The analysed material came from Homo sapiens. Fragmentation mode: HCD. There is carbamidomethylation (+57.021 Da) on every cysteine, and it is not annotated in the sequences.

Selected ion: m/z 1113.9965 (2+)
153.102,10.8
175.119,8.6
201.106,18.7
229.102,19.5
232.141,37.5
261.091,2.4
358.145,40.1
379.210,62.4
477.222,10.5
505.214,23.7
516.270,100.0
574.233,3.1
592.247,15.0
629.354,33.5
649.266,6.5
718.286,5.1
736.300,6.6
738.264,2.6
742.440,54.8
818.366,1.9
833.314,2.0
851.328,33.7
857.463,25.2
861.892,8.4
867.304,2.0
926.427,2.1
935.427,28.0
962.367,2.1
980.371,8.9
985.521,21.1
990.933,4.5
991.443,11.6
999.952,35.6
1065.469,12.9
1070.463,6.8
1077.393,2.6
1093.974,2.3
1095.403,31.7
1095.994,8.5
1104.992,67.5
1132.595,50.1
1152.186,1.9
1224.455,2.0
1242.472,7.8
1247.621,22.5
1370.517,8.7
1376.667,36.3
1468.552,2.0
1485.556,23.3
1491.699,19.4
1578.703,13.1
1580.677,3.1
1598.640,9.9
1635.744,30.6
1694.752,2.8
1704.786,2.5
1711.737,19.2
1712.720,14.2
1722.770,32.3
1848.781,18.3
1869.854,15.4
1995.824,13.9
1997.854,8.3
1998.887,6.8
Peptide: PMEFSGSDEDFQDLLHFGR (prob. 0.99)
Modified residues: none; Chemical formula: C98H139N25O33S; Precursor mass error: +4.3 ppm; Intensity explained: 91%; Bonds covered: 18 of 18; Measured neutral mass: 2225.978 Da; Residues whose order the peaks leave open: none
Interpreted peaks: y1 = 175.119, y2 = 232.141, y3 = 379.210, y4 = 516.270, y5 = 629.354, y6 = 742.440, y7 = 857.463, y8 = 985.521, y9 = 1132.595, y10 = 1247.621, y11 = 1376.667, y12 = 1491.699, y14 = 1635.744, y15 = 1722.770, y15²⁺ = 861.892, y16 = 1869.854, y16²⁺ = 935.427, y17 = 1998.887, y17²⁺ = 999.952, y18²⁺ = 1065.469, b2 = 229.102, b3 = 358.145, b4 = 505.214, b5 = 592.247, b6 = 649.266, b7 = 736.300, b8 = 851.328, b9 = 980.371, b10 = 1095.403, b11 = 1242.472, b12 = 1370.517, b13 = 1485.556, b14 = 1598.640, b15 = 1711.737, b16 = 1848.781, y16-H2O²⁺ = 926.427, y17-NH3²⁺ = 991.443, b5-H2O = 574.233, b7-H2O = 718.286, b8-H2O = 833.314, b9-H2O = 962.367, b10-H2O = 1077.393, b11-H2O = 1224.455, a2 = 201.106, a4 = 477.222, precursor-H2O²⁺ = 1104.992, internal ME = 261.091